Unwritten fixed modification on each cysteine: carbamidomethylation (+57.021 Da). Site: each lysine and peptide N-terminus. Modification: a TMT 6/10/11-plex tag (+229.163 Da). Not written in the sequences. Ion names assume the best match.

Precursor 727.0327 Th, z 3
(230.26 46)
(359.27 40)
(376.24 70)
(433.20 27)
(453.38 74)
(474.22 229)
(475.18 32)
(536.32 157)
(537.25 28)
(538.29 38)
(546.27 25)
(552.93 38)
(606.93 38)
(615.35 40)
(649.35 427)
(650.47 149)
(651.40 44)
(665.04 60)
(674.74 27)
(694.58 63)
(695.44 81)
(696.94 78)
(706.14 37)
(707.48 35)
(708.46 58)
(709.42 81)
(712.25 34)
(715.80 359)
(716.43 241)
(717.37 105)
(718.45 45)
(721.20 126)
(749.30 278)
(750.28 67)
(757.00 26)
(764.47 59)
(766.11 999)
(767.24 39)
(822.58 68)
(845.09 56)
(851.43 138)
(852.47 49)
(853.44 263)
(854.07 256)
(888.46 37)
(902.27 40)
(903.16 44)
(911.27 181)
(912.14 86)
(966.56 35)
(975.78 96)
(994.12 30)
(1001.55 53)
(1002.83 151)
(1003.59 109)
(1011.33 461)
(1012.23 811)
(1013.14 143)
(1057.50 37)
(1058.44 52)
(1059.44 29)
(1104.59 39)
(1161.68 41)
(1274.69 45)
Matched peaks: 376.24 (y1+ +K), 536.32 (y2+ +C), 649.35 (y3+ +I), 851.43 (y5+ +SD), 1104.59 (y8+ +PGV), 552.93 (y8++), 1161.68 (y9+ +G), 1274.69 (y10+ +L), 715.80 (y11++ +R), 853.44 (y13++ +CD), 911.27 (y14++ +D), 474.22 (b2+ +ED), 749.30 (b4+ +CD), 453.38 (b5++ +R), 538.29 (b7++ +LG), 615.35 (b9++ +PG), 665.04 (b10++ +V), 708.46 (b11++ +S), 766.11 (b12++ +D), 822.58 (b13++ +I), 1057.50 (b7-H2O+), 1058.44 (b7-NH3+), 475.18 (b2+ 13C), 537.25 (y2+ 13C), 650.47 (y3+ 13C), 750.28 (b4+ 13C), 852.47 (y5+ 13C), 1059.44 (b7-NH3+ 13C)
Match: EDCDRLGPGVSDICK
Reliability: high
Lower-ranked matches: n/a
Mods: only the fixed ones
Chemical formula: C84[13C]8H153N23[15N]2O31S2
Calculated monoisotopic mass: 2178.0815 Da
Precursor error: -2.4 ppm
Bonds covered: 12 of 14
Taxon: Rattus norvegicus
Precursor neutral mass: 2178.076 Da
Order not shown by the fragments: C3-D4, P8-G9

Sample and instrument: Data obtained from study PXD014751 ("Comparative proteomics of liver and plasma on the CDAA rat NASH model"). The sample comes from Rattus norvegicus. Conditions of this sample: strain: Han Wistar (RjHan:WI); time: 12 weeks on diet; diet: CDAA and CSAA animals mixed in one TMT plex. Protein cleavage by trypsin. Instrument used: Orbitrap Fusion Lumos. Fragmentation used: CID. Expect fragment mass errors of up to 0.5 m/z.